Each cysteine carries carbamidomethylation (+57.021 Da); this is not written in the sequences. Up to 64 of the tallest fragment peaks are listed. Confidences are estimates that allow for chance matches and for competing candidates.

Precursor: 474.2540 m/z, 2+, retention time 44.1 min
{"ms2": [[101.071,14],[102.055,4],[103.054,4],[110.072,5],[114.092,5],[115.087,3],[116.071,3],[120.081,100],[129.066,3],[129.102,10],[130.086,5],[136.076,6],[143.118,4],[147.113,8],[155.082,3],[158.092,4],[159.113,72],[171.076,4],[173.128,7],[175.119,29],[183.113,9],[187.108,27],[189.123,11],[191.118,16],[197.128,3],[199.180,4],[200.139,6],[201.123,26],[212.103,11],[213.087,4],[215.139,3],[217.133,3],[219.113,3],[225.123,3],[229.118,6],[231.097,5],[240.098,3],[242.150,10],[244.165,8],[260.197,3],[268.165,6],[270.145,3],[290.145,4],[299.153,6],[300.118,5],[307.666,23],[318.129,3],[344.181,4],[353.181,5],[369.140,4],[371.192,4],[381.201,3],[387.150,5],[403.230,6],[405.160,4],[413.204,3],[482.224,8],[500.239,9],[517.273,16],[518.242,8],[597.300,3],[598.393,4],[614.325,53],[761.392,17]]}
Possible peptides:
- SVFPNLDR, probability 90%
Bonds covered: 6 of 7; Precursor neutral mass: 946.493 Da; Order not shown by the fragments: S1-V2
Peak identities: 120.081 (imm. F) | 158.092 (y1-NH3) | 159.113 (a2) | 175.119 (y1) | 187.108 (b2) | 201.123 (internal LD-CO) | 212.103 (internal PN) | 229.118 (internal LD) | 290.145 (y2) | 299.153 (y5-NH3^2+) | 307.666 (y5^2+) | 381.201 (y6^2+) | 403.230 (y3) | 517.273 (y4) | 597.300 (y5-NH3) | 614.325 (y5) | 761.392 (y6)

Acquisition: Sample from Synechococcus elongatus PCC 7942 = FACHB-805. Conditions of this sample: strain: PCC 7942; material: isolated thylakoid membranes; genotype: wild type; medium: BG11; treatment: growth light (40 µmol photons m-2 s-1); time: 14 days. The peptides come from proteins digested with trypsin. The data come from Q Exactive.